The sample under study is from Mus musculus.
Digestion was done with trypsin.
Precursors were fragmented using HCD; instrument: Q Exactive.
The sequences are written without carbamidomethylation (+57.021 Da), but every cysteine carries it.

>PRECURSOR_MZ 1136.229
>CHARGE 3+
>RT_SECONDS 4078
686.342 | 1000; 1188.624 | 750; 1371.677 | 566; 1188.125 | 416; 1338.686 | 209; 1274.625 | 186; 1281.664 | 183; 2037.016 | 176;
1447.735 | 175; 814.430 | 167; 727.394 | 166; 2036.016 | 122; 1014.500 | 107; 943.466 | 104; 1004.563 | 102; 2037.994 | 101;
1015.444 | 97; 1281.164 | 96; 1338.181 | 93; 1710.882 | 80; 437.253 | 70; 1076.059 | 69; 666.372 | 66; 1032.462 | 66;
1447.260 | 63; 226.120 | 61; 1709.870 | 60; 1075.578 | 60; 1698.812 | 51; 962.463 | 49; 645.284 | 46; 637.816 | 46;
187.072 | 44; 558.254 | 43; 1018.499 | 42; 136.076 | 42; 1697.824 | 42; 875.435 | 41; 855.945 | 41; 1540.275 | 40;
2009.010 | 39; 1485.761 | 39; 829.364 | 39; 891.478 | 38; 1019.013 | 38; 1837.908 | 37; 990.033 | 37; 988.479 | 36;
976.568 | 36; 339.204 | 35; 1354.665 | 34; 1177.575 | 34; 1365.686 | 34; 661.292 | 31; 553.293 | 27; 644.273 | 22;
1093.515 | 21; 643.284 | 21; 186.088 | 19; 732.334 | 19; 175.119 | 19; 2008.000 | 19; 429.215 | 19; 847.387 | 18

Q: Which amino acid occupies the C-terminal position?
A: That is arginine (R).

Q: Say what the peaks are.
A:
686.342 → y12++
1188.624 → y22++ M+1
1371.677 → y12+
1188.125 → y22++
1338.686 → y24++ M+1
1274.625 → y11+
1281.664 → y23++ M+1
2037.016 → b20+ M+1
814.430 → y7+
727.394 → y6+
2036.016 → b20+
1014.500 → y9+
943.466 → y8+
1015.444 → b10-NH3+
1281.164 → y23++
1338.181 → y24++
1710.882 → y16+ M+1
666.372 → int(PQGNRL)
1032.462 → b10+
226.120 → int(PQ)
1709.870 → y16+
1075.578 → y20++
637.816 → y11++
187.072 → int(GE)
558.254 → int(PPYAE)
1018.499 → b20++
136.076 → imm Y
1697.824 → b16+
990.033 → y18++
339.204 → int(LPGA)
1354.665 → y12-NH3+
1177.575 → y10+
661.292 → b7+
644.273 → b7-NH3+
643.284 → b7-H2O+
186.088 → int(GQ)
732.334 → b8+
175.119 → y1+
429.215 → int(PPYA)

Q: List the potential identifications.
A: AAGEGQFANWPQGNRLPGALPPYAESPPCVVR
Reliability: near certain, 99%

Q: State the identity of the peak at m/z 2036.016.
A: At m/z 2036.016 the ion is b20+, which denotes the first 20 residues (AAGEGQFANWPQGNRLPGAL), charge 1+.

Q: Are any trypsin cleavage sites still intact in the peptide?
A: After R15; 1 in total.

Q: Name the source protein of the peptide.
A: Putative gag-pol protein (gag-pol, A0A346I7J8), residues 141 to 172.